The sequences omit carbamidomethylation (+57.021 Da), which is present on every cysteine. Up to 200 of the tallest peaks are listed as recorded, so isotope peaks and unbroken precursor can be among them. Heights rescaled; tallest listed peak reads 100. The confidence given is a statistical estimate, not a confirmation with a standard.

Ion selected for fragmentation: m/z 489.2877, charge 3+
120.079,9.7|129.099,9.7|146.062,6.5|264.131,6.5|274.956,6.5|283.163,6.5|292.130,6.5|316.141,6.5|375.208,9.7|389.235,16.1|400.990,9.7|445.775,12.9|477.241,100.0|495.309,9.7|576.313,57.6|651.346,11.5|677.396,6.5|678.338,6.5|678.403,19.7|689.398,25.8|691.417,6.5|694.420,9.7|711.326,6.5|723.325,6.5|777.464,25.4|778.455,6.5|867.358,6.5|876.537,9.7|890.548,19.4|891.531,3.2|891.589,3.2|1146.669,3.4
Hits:
- AKIHDIVLVGGSTR, 90%
Molecular formula: C64H112N20O19; Calculated mass: 1464.8413 Da; Error: +0.0 ppm; Bonds covered: 5 of 13; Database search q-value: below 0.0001; Precursor neutral mass: 1464.841 Da; Order not shown by the fragments: A1-D5, G10-R14
Fragment matches: 477.241: y5; 576.313: y6; 689.398: y7; 283.163: b5++; 678.403: b6; 777.464: b7; 389.235: b7++; 890.548: b8; 445.775: b8++; 495.309: b9++

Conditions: Sample from Sus scrofa domesticus. Sample conditions: material: spermatozoa. Cleavage enzyme: trypsin. Tandem mass spectra were obtained on TripleTOF 5600.